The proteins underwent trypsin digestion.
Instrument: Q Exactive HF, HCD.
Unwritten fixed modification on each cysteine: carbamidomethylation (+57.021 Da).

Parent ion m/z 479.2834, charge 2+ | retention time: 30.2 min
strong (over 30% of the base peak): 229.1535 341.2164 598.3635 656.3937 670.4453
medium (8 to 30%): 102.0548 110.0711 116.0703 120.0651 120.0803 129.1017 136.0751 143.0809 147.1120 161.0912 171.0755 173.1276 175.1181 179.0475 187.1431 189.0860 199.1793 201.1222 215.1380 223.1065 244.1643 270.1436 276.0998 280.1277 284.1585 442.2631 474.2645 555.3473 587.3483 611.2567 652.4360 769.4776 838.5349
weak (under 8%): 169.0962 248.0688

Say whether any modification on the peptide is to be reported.
No, none.

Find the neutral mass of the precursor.
The expression (m/z − 1.00728) × 2 evaluates to 956.552 Da.

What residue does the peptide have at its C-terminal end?
K (lysine).

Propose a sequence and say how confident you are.
STLTLTPPK (high, 99%)

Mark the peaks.
129.1017 is y1-H2O, 147.1120 is y1, 161.0912 is a2, 171.0755 is b2-H2O, 189.0860 is b2, 244.1643 is y2, 284.1585 is b3-H2O, 341.2164 is y3, 442.2631 is y4, 555.3473 is y5, 656.3937 is y6, 769.4776 is y7